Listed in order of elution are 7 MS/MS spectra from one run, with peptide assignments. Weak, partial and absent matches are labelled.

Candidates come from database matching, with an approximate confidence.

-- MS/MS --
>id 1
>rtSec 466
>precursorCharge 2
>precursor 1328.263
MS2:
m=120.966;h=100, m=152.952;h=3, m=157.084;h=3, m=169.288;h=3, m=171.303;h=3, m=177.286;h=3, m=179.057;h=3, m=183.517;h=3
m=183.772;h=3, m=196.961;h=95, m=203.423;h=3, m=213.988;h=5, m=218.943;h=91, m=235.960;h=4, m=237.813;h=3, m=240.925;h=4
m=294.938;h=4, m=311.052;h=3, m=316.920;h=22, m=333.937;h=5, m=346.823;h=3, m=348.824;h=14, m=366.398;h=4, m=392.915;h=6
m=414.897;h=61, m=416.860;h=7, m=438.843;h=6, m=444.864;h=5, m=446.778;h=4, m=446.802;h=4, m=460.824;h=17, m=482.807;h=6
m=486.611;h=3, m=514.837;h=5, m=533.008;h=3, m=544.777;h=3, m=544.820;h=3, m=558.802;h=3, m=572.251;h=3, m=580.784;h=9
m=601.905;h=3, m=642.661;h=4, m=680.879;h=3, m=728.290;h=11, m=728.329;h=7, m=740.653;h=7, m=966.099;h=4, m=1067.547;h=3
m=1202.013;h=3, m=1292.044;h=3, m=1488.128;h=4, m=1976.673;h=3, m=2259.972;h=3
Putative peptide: no reliable match
Neutral mass: 2654.511 Da

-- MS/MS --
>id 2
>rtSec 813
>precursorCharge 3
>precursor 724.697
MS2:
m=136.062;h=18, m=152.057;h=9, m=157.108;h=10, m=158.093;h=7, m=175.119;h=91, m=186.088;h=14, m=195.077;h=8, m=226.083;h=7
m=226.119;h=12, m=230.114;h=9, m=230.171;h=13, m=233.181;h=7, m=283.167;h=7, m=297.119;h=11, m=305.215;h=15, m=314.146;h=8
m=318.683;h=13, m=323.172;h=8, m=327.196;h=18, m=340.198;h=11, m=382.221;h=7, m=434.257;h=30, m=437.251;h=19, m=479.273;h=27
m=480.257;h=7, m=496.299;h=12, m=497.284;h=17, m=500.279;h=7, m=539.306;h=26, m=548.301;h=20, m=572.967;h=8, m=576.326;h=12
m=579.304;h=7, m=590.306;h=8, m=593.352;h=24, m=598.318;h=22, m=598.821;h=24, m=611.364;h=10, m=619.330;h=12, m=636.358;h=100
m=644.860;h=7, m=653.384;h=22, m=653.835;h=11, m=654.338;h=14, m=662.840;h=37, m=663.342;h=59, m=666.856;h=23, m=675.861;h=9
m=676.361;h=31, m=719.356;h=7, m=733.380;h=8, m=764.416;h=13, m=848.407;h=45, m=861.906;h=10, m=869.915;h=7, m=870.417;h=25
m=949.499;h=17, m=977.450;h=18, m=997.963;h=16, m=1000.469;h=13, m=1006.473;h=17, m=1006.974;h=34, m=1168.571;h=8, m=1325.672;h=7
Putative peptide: (tmtpro)-ENQGDETQGQQPPQRR
Probability correct: 99%
PTMs: a TMTpro tag on the N-terminus
Theoretical neutral mass: 2171.0640 Da
Bond coverage: 8 of 15
From protein: Y-box-binding protein 1 (Ybx1, P62960)
Organism: Mus musculus
Neutral mass: 2171.069 Da
Residues the ladder does not order: T7-Q11, P12-R15
Peak identities: 175.119 = y1 +R; 653.384 = y5; 327.196 = y5++; 598.318 = y10++; 662.840 = y11++ +E; 869.915 = y15++; 434.257 = b1 +(tmtpro)-E; 548.301 = b2 +N; 676.361 = b3 +Q; 733.380 = b4 +G; 848.407 = b5 +D; 977.450 = b6 +E; 157.108 = y1-H2O; 158.093 = y1-NH3; 539.306 = y4-NH3; 636.358 = y5-NH3; 318.683 = y5-NH3++; 764.416 = y6-NH3; 949.499 = y8-NH3; 653.835 = y11-H2O++; 186.088 = internal QG; 226.119 = internal QP; 230.114 = internal TQ; 314.146 = internal QGQ; 323.172 = internal QPP; 382.221 = internal PQR; 479.273 = internal PPQR; 305.215 = cleaved tag; 598.821 = y10++ 13C; 654.338 = y11-H2O++ 13C; 663.342 = y11++ 13C

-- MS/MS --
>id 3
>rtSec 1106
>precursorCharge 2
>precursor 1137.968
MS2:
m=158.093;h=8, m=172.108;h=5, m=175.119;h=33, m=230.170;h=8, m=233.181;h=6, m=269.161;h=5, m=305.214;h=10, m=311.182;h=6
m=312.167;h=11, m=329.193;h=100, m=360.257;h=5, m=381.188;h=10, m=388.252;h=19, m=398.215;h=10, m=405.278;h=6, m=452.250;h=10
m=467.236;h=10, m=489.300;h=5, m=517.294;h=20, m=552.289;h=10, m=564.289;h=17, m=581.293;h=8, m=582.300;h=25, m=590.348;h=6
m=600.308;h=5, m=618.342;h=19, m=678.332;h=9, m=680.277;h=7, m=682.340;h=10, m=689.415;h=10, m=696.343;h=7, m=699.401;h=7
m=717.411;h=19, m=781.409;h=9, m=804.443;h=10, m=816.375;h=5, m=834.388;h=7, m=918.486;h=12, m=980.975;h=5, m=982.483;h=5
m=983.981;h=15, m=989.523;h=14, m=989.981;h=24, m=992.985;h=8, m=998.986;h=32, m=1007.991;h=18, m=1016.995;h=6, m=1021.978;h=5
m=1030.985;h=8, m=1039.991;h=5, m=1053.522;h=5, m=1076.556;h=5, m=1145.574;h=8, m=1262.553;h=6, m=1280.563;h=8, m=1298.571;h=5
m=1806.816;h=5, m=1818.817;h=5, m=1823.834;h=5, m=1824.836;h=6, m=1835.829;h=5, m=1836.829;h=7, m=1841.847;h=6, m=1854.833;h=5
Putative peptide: (tmtpro)-M(ox)ETVSNASS(ph)SSNPSS(ph)PGR
Probability correct: 30%
Lower-ranked matches: (tmtpro)-M(ox)ETVSNAS(ph)SSSNPSS(ph)PGR (confidence 25%); (tmtpro)-M(ox)ETVSNASSSS(ph)NPSS(ph)PGR (confidence 20%); (tmtpro)-M(ox)ETVSNASSS(ph)SNPSS(ph)PGR (confidence 20%)
The doubt is over which residue is modified.
From protein: Sister chromatid cohesion protein PDS5 homolog B (Pds5b, Q4VA53)
Organism: Mus musculus
Neutral mass: 2273.921 Da
Peak identities, taking the likeliest candidate: 175.119 = y1 +R; 329.193 = y3 +PG; 680.277 = y6 +PSS(ph); 452.250 = b1 +(tmtpro)-M(ox); 581.293 = b2 +E; 682.340 = b3 +T; 781.409 = b4 +V; 982.483 = b6 +SN; 1053.522 = b7 +A; 158.093 = y1-NH3; 311.182 = y3-H2O; 312.167 = y3-NH3; 398.215 = y4-H3PO4; 582.300 = y6-H3PO4; 696.343 = y7-H3PO4; 517.294 = b2-CH4SO; 618.342 = b3-CH4SO; 717.411 = b4-CH4SO; 804.443 = b5-CH4SO; 918.486 = b6-CH4SO; 989.523 = b7-CH4SO; 1076.556 = b8-CH4SO; 305.214 = cleaved tag

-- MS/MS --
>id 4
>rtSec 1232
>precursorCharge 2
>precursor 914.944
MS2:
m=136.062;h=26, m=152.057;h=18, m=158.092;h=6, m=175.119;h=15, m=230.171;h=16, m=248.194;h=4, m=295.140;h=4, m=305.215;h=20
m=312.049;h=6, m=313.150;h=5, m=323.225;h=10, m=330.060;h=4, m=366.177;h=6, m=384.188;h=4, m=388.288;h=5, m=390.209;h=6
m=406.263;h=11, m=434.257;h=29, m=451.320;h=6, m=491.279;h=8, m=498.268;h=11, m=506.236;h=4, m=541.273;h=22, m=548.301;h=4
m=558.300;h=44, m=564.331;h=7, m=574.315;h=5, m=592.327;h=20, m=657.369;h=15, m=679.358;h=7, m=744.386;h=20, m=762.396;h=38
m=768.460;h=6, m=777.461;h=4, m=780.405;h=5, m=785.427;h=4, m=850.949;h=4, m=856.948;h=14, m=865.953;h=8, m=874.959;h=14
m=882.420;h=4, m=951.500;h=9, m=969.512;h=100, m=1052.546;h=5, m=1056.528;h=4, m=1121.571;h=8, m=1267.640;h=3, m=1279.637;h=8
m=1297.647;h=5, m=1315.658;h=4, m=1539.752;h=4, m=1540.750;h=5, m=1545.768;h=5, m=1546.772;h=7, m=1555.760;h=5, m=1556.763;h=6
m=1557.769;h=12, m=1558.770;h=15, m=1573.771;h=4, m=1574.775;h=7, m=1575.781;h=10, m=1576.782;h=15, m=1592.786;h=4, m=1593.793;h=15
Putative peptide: (tmtpro)-EGTST(ph)PSQVPAGGTR
Probability correct: 90%
Lower-ranked matches: (tmtpro)-EGTSTPS(ph)QVPAGGTR (confidence 10%)
The doubt is over which residue is modified.
PTMs: a TMTpro tag on the N-terminus and phosphorylation on T5
Theoretical neutral mass: 1827.8689 Da
Bond coverage: 10 of 14
From protein: Sterile alpha motif domain-containing protein 11 (Samd11, Q1RNF8)
Organism: Mus musculus
Neutral mass: 1827.873 Da
Residues the ladder does not order: P6-S7, P10-A11, G12-T14
Peak identities, taking the likeliest candidate: 175.119 = y1 +R; 390.209 = y4 +GGT; 558.300 = y6 +PA; 657.369 = y7 +V; 785.427 = y8 +Q; 969.512 = y10 +PS; 434.257 = b1 +(tmtpro)-E; 491.279 = b2 +G; 592.327 = b3 +T; 679.358 = b4 +S; 158.092 = y1-NH3; 541.273 = y6-NH3; 951.500 = y10-H2O; 1052.546 = y11-H3PO4; 1297.647 = y14-H3PO4; 574.315 = b3-H2O; 762.396 = b5-H3PO4; 406.263 = a1; 564.331 = a3; 865.953 = prec-H3PO4++; 295.140 = internal PSQ-H2O; 313.150 = internal PSQ; 384.188 = internal PAGGT; 305.215 = cleaved tag

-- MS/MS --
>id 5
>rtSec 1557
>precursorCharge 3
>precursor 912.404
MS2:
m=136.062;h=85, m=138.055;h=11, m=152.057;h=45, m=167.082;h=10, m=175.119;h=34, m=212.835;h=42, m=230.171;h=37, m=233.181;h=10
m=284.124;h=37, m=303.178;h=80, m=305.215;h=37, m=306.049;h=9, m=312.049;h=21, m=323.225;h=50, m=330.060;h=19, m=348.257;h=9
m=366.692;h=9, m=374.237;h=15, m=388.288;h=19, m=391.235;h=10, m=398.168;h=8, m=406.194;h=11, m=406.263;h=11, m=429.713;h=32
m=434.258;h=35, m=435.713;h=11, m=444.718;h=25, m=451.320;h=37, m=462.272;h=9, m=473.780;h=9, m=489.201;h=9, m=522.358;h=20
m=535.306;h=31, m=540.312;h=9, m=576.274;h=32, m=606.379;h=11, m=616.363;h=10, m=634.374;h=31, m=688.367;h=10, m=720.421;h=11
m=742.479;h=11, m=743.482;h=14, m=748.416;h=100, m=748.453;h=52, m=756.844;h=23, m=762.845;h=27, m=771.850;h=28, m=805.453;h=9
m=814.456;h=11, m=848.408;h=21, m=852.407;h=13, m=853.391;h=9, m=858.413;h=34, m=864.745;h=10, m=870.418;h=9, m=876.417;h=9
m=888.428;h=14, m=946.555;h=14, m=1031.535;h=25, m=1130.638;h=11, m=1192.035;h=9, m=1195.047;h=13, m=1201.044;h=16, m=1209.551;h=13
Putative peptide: (tmtpro)-ETVNPADAAGM(ox)GAEDSS(ph)RGSEQR
Probability correct: 50%
Lower-ranked matches: (tmtpro)-ETVNPADAAGM(ox)GAEDS(ph)SRGSEQR (confidence 40%)
The doubt is over which residue is modified.
From protein: Claspin (Clspn, Q80YR7)
Organism: Mus musculus
Neutral mass: 2734.190 Da
Peak identities, taking the likeliest candidate: 175.119 = y1 +R; 303.178 = y2 +Q; 576.274 = y5 +GSE; 366.692 = y6++ +R; 434.258 = b1 +(tmtpro)-E; 535.306 = b2 +T; 634.374 = b3 +V; 748.416 = b4 +N; 1031.535 = b7 +PAD; 888.428 = y8-H3PO4; 444.718 = y8-H3PO4++; 616.363 = b3-H2O; 406.263 = a1; 606.379 = a3; 720.421 = a4; 284.124 = internal PAD; 398.168 = internal NPAD; 305.215 = cleaved tag

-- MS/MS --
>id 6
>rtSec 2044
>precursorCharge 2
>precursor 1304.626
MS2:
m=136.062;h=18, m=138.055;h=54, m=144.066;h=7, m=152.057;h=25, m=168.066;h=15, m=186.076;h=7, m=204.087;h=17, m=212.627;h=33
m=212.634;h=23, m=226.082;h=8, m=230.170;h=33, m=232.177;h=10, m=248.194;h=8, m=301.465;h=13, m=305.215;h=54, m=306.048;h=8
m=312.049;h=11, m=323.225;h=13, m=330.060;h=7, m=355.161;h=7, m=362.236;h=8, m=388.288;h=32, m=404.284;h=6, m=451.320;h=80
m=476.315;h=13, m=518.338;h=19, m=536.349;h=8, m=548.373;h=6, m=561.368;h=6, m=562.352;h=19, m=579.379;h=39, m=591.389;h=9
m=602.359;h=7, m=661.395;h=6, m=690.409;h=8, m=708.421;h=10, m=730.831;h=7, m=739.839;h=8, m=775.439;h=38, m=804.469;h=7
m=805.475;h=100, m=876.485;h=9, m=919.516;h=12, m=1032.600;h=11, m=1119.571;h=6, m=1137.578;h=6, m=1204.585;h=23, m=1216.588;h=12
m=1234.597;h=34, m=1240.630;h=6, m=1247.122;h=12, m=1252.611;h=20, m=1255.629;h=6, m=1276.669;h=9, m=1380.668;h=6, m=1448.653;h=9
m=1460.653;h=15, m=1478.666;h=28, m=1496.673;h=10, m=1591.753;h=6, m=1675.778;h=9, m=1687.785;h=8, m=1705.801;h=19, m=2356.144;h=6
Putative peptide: (tmtpro)-GRTSS(ph)TNEDEDLNPEQK(tmtpro)
Probability correct: 55%
Lower-ranked matches: (tmtpro)-GRTSST(ph)NEDEDLNPEQK(tmtpro) (confidence 25%); (tmtpro)-GRTS(ph)STNEDEDLNPEQK(tmtpro) (confidence 20%)
The doubt is over which residue is modified.
From protein: Transcription factor 12 (Tcf12, Q61286)
Organism: Mus musculus
Neutral mass: 2607.237 Da
Peak identities, taking the likeliest candidate: 451.320 = y1 +K(tmtpro); 579.379 = y2 +Q; 708.421 = y3 +E; 805.475 = y4 +P; 919.516 = y5 +N; 1032.600 = y6 +L; 1276.669 = y8 +ED; 362.236 = b1 +(tmtpro)-G; 518.338 = b2 +R; 561.368 = y2-H2O; 562.352 = y2-NH3; 690.409 = y3-H2O; 602.359 = b3-NH3; 775.439 = b5-H3PO4; 876.485 = b6-H3PO4; 1119.571 = b8-H3PO4; 1234.597 = b9-H3PO4; 1478.666 = b11-H3PO4; 739.839 = b11-H3PO4++; 1591.753 = b12-H3PO4; 1705.801 = b13-H3PO4; 591.389 = a3; 1255.629 = prec-H3PO4++; 355.161 = internal PEQ; 305.215 = cleaved tag

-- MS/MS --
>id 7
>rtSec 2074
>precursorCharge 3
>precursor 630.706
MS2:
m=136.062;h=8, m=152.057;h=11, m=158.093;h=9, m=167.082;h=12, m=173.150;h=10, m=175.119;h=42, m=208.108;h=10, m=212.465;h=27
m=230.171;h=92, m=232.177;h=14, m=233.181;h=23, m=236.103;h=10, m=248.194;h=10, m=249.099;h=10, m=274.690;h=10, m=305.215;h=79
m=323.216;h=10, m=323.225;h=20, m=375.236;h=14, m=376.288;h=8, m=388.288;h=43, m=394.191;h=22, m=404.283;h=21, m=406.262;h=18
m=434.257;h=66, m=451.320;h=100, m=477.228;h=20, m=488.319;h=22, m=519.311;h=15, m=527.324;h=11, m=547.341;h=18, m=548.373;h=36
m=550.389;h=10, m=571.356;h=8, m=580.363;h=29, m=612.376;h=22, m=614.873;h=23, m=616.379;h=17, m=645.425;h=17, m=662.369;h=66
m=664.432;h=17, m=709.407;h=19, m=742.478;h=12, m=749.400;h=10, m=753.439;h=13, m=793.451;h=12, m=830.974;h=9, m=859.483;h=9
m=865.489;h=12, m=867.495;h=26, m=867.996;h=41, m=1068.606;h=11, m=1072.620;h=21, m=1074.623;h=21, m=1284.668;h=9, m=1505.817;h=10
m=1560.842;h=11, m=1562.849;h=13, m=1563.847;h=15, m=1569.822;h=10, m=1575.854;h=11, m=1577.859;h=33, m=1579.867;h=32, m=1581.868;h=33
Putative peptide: (tmtpro)-EVESEK(tmtpro)EK(tmtpro)
Probability correct: 75%
Lower-ranked matches: none of these (confidence 25%)
Neutral mass: 1889.096 Da
Peak identities: 451.320 = y1 +K(tmtpro); 580.363 = y2 +E; 571.356 = y4++ +EK(tmtpro); 614.873 = y5++ +S; 434.257 = b1 +(tmtpro)-E; 662.369 = b3 +VE; 749.400 = b4 +S; 406.262 = a1; 305.215 = cleaved tag

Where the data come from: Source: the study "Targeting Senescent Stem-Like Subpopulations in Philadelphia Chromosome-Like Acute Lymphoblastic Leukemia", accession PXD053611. The sample analysed here came from Mus musculus. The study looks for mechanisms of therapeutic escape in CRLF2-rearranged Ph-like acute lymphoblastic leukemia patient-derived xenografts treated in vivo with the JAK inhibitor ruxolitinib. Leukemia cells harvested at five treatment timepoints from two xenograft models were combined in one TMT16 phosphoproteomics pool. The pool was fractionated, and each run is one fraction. Sample conditions: run type: fraction series; material: leukemia cells from xenograft; health: CRLF2-rearranged Ph-like B-cell acute lymphoblastic leukemia; treatment: ruxolitinib in vivo; extract: TiO2 phosphopeptide enrichment; mixed channels: ruxolitinib 0, 3, 7, 28, 56 days in two xenograft models; fraction: 11. Protease used: trypsin. Which instrument and fragmentation? Q Exactive HF and HCD.